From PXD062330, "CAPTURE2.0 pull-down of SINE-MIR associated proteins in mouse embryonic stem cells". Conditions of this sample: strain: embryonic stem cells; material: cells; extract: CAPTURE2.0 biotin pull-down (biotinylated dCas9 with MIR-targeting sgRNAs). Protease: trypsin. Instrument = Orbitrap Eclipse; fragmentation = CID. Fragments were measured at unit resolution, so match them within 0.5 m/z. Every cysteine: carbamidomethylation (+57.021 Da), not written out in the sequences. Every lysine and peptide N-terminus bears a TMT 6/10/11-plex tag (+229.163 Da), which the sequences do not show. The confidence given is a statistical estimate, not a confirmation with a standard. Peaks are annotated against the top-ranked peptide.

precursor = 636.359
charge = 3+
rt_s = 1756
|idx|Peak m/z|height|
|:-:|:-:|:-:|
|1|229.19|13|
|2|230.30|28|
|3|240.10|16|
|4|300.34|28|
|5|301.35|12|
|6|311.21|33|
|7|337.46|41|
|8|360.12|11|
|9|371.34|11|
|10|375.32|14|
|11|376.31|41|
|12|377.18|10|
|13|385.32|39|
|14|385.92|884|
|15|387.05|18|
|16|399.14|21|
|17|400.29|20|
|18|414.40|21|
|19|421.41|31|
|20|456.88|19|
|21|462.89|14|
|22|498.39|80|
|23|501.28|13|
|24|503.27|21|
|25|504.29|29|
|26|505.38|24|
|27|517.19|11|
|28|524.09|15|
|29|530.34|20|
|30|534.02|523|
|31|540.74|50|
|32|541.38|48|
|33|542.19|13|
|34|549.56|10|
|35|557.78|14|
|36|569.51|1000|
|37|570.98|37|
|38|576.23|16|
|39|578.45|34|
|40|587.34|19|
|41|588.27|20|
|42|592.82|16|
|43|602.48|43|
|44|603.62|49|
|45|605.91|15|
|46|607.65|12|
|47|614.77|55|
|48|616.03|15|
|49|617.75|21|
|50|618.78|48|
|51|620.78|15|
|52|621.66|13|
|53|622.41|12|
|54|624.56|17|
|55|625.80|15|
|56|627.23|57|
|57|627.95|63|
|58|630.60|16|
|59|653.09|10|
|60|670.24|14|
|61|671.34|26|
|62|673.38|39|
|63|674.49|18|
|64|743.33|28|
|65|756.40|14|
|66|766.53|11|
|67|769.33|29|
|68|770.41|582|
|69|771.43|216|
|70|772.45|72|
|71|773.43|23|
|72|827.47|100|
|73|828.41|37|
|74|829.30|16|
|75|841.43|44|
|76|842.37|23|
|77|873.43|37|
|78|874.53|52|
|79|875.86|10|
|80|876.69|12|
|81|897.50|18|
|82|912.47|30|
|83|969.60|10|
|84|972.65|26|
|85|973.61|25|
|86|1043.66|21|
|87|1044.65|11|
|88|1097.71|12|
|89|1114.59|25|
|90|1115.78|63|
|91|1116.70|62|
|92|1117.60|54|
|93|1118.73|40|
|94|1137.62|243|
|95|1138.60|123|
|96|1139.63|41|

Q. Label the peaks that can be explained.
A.
ion	m/z
y1	376.31
y4	673.38
y5	770.41
y5++	385.92
y6	841.43
y7	912.47
b7	827.47
b9++	498.39
b10++	534.02
b11	1137.62
b11++	569.51
y1 isotope	377.18
y4 isotope	674.49
y5 isotope	771.43
b7 isotope	828.41
y6 isotope	842.37
b11 isotope	1138.60

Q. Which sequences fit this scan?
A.
- SEAAPAAPAAAPPAEK - high

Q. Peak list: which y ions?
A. y1, y4, y5, y6 and y7.

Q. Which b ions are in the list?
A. b7, b9, b10 and b11.